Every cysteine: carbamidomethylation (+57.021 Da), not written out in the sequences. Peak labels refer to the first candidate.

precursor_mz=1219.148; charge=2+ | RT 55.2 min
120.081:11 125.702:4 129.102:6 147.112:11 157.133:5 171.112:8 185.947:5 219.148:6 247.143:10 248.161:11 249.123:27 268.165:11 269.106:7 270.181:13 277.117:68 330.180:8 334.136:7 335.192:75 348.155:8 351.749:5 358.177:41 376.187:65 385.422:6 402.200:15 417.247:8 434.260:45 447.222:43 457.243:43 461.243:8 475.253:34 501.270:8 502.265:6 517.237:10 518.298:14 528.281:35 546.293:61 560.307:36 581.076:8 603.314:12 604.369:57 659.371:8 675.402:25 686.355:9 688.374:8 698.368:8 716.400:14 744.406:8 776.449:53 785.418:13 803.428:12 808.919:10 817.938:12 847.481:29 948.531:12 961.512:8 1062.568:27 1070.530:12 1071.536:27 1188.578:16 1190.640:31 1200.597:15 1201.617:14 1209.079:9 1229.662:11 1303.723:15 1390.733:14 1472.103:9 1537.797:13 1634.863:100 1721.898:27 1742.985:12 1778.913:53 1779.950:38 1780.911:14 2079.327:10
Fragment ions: {"147.112": "y1 +K", "248.161": "y2 +T", "335.192": "y3 +S", "434.260": "y4 +V", "604.369": "y6 +GI", "675.402": "y7 +A", "776.449": "y8 +T", "847.481": "y9 +A", "948.531": "y10 +T", "1062.568": "y11 +N", "1190.640": "y12 +Q", "1303.723": "y13 +L", "1390.733": "y14 +S", "1537.797": "y15 +F", "1634.863": "y16 +P", "817.938": "y16(2+)", "1721.898": "y17 +S", "1778.913": "y18 +G", "277.117": "b2 +EF", "376.187": "b3 +V", "475.253": "b4 +V", "546.293": "b5 +A", "659.371": "b6 +L", "716.400": "b7 +G", "803.428": "b8 +S", "129.102": "y1-18", "358.177": "b3-18", "457.243": "b4-18", "528.281": "b5-18", "785.418": "b8-18", "1229.662": "b12-18", "249.123": "a2", "518.298": "a5", "171.112": "int. VA", "219.148": "int. FV-28", "247.143": "int. FV", "270.181": "int. VVA", "417.247": "int. FVVA", "120.081": "immonium F"}
Candidate sequences:
- EFVVALGSPFSLQNTATAGIVSTK	confident, 99%
Explained intensity: 72%
Cleavages seen: 21 of 23
Protein match: Serine protease HTRA4 (HTRA4, P83105)
Position in protein: 275-298
Observed mass: 2436.281 Da
Order taken from the database: E1-F2, G19-I20

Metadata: The sample analysed here came from Homo sapiens. Fragmentation | HCD.